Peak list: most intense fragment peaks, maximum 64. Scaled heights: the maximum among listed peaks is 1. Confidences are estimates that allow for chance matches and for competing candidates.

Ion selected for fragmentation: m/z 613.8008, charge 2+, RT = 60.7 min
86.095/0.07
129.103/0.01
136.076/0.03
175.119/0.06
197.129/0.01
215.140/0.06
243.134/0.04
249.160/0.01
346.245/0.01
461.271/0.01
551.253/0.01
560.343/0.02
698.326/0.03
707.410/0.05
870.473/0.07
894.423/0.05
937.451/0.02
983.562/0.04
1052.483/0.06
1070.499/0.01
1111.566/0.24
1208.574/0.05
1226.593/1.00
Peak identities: imm(L/I) = 86.095, y1 = 175.119, y5 = 551.253, y6 = 698.326, y8-NH3 = 894.423, b9 = 937.451, b10 = 1052.483, y10 = 1111.566, precursor = 1226.593
Sequences that fit:
1. DSIGRFFGGDR (high, 99%)
Molecular formula: C53H79N17O17 | Calculated mass: 1225.5840 Da | Mass error: +2.5 ppm | Share of listed intensity explained: 78% | Backbone bonds with an ion: 5 of 10 | Protein: Myelin basic protein (MBP, P02686) | Location: 173-183 | Species: Homo sapiens | Precursor neutral mass: 1225.587 Da | Order taken from the database: S2-R5, F7-G9

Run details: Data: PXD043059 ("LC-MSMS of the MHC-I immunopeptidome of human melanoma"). This one is from Homo sapiens. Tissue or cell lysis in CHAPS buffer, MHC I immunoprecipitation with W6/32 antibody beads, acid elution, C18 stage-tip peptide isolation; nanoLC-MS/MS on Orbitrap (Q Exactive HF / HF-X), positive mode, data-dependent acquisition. The sample: extract: MHC class I immunoprecipitated peptides. Digestion protocol: none (no protease).